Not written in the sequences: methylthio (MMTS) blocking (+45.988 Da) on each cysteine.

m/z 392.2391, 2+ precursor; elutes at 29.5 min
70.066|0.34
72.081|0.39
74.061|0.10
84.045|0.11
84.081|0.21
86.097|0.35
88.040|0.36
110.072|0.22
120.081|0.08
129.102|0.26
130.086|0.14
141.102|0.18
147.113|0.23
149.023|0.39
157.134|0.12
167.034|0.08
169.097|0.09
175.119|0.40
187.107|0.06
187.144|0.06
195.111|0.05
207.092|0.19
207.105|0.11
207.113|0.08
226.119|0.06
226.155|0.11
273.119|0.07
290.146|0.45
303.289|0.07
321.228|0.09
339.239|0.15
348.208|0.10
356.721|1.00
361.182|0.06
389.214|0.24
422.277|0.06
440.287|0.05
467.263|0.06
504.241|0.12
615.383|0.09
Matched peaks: 147.113: y1+ +K, 615.383: y5+, 356.721: y6++ +P, 169.097: b2+ +AP, 129.102: y1-H2O+, 130.086: y1-NH3+, 348.208: y6-NH3++, 141.102: a2+, 467.263: int(PQQL), 70.066: Imm-P, 72.081: Imm-V, 84.045: Imm-Q-NH3, 84.081: Imm-K-NH3, 86.097: Imm-L/I
ID: APQQLVK (confidence 0.60)
Observed mass: 782.464 Da
Likely co-fragmented peptide: KPITDDDVDR/3 at m/z 391.86, with 175.119: y1+, 226.155: b2+, 290.146: y2+, 339.239: b3+, 389.214: y3+, 440.287: b4+, 504.241: y4+

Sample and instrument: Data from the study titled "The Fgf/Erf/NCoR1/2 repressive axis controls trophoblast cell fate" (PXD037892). The specimen is from Mus musculus. Recorded for this sample: strain: TSGFP trophoblast stem cell line; material: trophoblast stem cells; genotype: Tbl1x-3xFlag overexpression; treatment: PD0325901; dose: 3 µM; extract: anti-FLAG co-immunoprecipitation of nuclear extract, on-bead digest; method: Q Exactive HF. The proteins had been digested by trypsin. Fragmentation technique: HCD.